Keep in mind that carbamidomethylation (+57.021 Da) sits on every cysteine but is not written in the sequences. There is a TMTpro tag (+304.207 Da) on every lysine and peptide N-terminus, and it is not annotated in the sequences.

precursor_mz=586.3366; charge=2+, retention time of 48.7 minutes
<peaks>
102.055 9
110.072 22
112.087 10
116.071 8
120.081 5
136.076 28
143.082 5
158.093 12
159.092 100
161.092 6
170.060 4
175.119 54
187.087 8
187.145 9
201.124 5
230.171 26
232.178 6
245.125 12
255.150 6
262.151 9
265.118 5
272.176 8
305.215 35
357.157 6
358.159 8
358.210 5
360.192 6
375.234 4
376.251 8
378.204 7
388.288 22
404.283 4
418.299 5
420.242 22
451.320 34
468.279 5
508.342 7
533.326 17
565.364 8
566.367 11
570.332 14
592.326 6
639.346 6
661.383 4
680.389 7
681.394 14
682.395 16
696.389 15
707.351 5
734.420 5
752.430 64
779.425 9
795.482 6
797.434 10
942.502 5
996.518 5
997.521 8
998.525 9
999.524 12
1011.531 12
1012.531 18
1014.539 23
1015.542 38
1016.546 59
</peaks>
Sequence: DIYTLSR
Confidence: toss-up
Also possible: DLYTLSR - toss-up
The I/L forms fit the peaks equally well.
Measured neutral mass: 1170.659 Da
Peak annotations, assuming the first: {"175.119": "y1", "262.151": "y2", "375.234": "y3", "639.346": "y5", "752.430": "y6", "420.242": "b1", "533.326": "b2", "696.389": "b3", "797.434": "b4", "158.093": "y1-NH3", "245.125": "y2-NH3", "358.210": "y3-NH3", "734.420": "y6-H2O", "779.425": "b4-H2O", "360.192": "internal IYT-H2O", "378.204": "internal IYT", "112.087": "imm R-NH3", "136.076": "imm Y", "305.215": "cleaved tag"}

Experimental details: The sample is from Arabidopsis thaliana. Conditions of this sample: material: seedlings; medium: MS solid medium. Cleavage enzyme: trypsin. Instrument: Q Exactive HF (fragmentation by HCD).